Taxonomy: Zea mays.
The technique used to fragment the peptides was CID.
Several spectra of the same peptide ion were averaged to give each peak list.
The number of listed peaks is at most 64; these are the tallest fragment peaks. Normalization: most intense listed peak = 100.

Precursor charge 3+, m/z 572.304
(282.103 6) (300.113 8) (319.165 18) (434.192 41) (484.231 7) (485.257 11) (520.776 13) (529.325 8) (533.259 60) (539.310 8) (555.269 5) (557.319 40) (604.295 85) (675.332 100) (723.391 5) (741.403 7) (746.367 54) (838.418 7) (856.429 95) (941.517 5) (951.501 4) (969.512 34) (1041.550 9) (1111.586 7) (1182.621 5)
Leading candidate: KLDSLPSDLAAAVDSGR, probability 99%
Modifications: none
Chemical formula: C72H123N21O27
Calculated monoisotopic mass: 1713.8897 Da
Share of listed intensity explained: 99%
Backbone bonds with an ion: 9 of 16
Residues the ladder does not order: K1-L5, P6-S7, S15-R17
Ion assignments: 282.10 [int PSD-H2O], 300.11 [int PSD], 319.17 [y3], 434.19 [y4], 484.23 [int PSDLA], 485.26 [b9++], 520.78 [b10++], 529.33 [a5], 533.26 [y5], 539.31 [b5-H2O], 555.27 [int PSDLAA], 557.32 [b5], 604.30 [y6], 675.33 [y7], 723.39 [b7-H2O], 741.40 [b7], 746.37 [y8], 838.42 [b8-H2O], 856.43 [b8], 941.52 [a9], 951.50 [b9-H2O], 969.51 [b9], 1111.59 [b11], 1182.62 [b12]